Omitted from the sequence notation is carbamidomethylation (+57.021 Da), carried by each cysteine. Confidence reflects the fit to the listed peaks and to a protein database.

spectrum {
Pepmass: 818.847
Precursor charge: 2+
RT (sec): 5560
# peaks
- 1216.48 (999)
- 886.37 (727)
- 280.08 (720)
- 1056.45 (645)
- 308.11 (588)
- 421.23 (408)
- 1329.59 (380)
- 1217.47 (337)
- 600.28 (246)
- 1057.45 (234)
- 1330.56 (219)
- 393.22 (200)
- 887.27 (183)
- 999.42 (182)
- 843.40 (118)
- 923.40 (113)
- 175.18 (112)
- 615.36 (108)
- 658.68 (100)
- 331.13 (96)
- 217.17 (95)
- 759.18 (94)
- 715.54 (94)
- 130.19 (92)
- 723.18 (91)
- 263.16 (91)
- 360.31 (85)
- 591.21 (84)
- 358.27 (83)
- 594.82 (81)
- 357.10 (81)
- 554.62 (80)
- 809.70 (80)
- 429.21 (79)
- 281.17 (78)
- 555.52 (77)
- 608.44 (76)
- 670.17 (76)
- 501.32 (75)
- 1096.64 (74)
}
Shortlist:
* CFICGIGNDYFDR: 99%
Molecular formula: C71H101N19O22S2 | Calculated mass: 1635.6810 Da | Explained intensity: 72% | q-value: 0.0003 | Residues the ladder does not order: C1-F2, G7-D9, Y10-D12
Peak identities:
- 175.18: y1+
- 600.28: y4+
- 886.37: y7+
- 999.42: y8+
- 1056.45: y9+
- 1216.48: y10+
- 1329.59: y11+
- 308.11: b2+
- 421.23: b3+
- 280.08: a2+
- 393.22: a3+
- 809.70: p-H2O++
- 887.27: y7+ 13C
- 1057.45: y9+ 13C
- 1217.47: y10+ 13C

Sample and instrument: Sample origin: Danio rerio. Conditions of this sample: material: extracellular vesicles. Digested with trypsin. Instrument used: LTQ Orbitrap. Fragmentation used: HCD. MS2 resolution: low (0.5 m/z tolerance).